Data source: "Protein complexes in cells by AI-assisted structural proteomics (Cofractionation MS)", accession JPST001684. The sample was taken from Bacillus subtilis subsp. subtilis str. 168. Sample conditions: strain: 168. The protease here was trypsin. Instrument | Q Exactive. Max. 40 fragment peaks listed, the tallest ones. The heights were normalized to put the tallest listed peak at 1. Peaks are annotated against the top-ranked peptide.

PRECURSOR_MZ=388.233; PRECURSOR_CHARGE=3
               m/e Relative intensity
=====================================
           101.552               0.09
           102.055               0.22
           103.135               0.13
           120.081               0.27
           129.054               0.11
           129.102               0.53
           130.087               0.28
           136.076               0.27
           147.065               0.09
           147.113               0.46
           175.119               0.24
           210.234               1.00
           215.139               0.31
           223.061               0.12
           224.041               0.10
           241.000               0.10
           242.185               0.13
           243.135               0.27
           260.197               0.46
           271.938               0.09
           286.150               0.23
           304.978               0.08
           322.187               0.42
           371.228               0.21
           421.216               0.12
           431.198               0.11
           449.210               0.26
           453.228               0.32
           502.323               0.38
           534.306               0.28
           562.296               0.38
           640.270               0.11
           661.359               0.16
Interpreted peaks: y1 +K at 147.11, y2 +L at 260.20, y4 +LE at 502.32, b2 +ER at 286.15, b3 +Y at 449.21, b4 +I at 562.30, b5 +V at 661.36, y1-H2O at 129.10, y1-NH3 at 130.09, y2-H2O at 242.19, y3-H2O at 371.23, b3-H2O at 431.20, a1 at 102.06, a3 at 421.22, a4 at 534.31, int(LE-CO) at 215.14, int(LE) at 243.14, imm Y at 136.08
Call: ERYIVLELK
Estimated confidence: very strong
Not ruled out: nothing close
Calculated monoisotopic mass: 1161.6758 Da
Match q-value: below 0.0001
Source protein: GTPase Obg (obg, P20964)
Neutral mass: 1161.677 Da